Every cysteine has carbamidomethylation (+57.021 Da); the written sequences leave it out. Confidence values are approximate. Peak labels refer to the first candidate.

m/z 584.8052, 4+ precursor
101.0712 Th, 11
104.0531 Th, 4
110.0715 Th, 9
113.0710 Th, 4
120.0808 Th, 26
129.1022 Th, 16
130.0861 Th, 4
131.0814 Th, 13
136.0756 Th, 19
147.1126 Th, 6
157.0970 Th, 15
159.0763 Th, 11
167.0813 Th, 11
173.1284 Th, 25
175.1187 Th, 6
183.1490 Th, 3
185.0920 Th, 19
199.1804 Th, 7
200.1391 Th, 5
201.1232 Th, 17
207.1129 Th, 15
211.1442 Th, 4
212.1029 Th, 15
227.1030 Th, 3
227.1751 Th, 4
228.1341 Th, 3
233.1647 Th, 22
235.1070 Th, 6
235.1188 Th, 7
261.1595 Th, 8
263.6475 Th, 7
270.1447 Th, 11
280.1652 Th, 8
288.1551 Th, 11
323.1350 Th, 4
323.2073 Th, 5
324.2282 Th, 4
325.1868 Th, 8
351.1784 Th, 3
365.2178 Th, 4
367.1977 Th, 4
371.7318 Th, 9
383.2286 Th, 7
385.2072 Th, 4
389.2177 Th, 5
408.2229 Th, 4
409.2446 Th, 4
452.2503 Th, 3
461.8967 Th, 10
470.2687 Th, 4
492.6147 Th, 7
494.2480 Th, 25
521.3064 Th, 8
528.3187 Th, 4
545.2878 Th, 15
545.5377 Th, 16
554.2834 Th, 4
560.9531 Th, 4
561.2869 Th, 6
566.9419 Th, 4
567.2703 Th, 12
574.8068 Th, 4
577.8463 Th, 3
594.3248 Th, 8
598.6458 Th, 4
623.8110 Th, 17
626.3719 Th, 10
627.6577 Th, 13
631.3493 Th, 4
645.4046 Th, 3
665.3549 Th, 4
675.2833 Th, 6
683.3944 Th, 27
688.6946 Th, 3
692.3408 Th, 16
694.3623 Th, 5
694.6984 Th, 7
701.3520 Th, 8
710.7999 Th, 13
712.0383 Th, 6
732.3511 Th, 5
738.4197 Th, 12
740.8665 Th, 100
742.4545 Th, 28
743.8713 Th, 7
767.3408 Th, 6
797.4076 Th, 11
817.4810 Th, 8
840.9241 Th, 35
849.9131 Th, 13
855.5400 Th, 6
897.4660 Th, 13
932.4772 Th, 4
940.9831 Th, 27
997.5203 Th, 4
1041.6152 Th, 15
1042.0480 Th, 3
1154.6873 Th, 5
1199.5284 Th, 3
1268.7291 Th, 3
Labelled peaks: 175.12: y1 | 470.27: y4 | 626.37: y5 | 567.27: y9 2+ | 623.81: y10 2+ | 692.34: y11 2+ | 461.90: y11 3+ | 740.87: y12 2+ | 494.25: y12 3+ | 797.41: y13 2+ | 840.92: y14 2+ | 560.95: y14 3+ | 897.47: y15 2+ | 598.65: y15 3+ | 940.98: y16 2+ | 627.66: y16 3+ | 997.52: y17 2+ | 665.35: y17 3+ | 694.36: y18 3+ | 545.29: y19 4+ | 159.08: b2 | 732.35: y12-NH3 2+ | 932.48: y16-NH3 2+ | 131.08: a2 | 228.13: a3 | 270.14: int SLS-H2O | 288.16: int SLS | 385.21: int SPSL | 110.07: imm. H | 545.54: y19 4+ M+1 | 561.29: y14 3+ M+1 | 694.70: y18 3+ M+1
Interpretation: ASPSLSLSLPHLSW(+31.99)SDRPTPR - probable
Mods: dioxidation on W14
Theoretical neutral mass: 2335.1921 Da
Share of listed intensity explained: 43%
Source protein: Sorbin and SH3 domain-containing protein 1 (SORBS1, Q9BX66)
Protein's organism: Homo sapiens

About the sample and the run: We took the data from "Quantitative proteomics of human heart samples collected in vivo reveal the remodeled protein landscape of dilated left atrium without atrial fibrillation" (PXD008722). Material from Homo sapiens was analysed. Protease: trypsin. The spectra come from Q Exactive, and fragmentation was by HCD.